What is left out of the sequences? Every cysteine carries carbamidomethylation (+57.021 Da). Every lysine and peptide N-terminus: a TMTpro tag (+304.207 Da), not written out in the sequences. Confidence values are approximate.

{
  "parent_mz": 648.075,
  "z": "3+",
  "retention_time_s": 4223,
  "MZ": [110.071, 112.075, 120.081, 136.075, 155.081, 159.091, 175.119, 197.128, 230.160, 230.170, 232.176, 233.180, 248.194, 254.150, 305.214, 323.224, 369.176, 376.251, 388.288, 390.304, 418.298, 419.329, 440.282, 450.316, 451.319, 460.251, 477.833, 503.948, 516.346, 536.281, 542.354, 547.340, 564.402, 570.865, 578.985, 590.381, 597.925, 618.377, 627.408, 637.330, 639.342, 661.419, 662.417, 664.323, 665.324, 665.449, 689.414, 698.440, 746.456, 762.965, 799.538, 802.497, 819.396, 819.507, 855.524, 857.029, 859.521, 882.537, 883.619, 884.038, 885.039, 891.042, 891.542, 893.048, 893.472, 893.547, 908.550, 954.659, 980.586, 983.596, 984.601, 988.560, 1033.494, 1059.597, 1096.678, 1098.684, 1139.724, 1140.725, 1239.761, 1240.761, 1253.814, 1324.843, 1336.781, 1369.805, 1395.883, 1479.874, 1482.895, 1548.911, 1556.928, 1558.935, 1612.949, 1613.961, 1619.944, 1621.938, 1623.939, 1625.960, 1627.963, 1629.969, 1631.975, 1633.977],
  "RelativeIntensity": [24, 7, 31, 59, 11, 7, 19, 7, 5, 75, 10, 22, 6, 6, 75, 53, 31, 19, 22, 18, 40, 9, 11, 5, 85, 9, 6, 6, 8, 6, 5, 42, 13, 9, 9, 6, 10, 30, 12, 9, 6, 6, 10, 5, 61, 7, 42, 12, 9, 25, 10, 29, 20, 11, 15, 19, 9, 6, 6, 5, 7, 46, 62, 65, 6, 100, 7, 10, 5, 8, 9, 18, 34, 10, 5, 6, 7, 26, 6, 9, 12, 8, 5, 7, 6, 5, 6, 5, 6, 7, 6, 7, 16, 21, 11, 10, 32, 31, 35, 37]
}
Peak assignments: 451.319 y1, 305.214 intact tag, 547.340 b2, 689.414 b4, 418.298 b1, 618.377 b3, 802.497 b5, 1140.725 y5, 762.965 y9(2+), 390.304 a1, 988.560 b7, 698.440 y8(2+), 627.408 y6(2+), 1253.814 y6, 1059.597 b8, 954.659 y3, 859.521 b6, 746.456 b9(2+), 570.865 y5(2+), 1324.843 y7, 590.381 a3, 883.619 y2, 661.419 a4, 1395.883 y8, 477.833 y3(2+), 542.354 y4(2+)
Possible peptides:
1) LEAALGEAKK (secure)
Modifications: only the fixed ones | Calculated mass: 1941.2080 Da | Matched intensity: 30% | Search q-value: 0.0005 | From protein: Prelamin-A/C (LMNA, P02545) | Location: 172-181 | Species: Homo sapiens

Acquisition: The origin of the sample is Homo sapiens. Peptides were produced with trypsin as the protease. The instrument was Orbitrap Exploris 480, and the fragmentation method was HCD.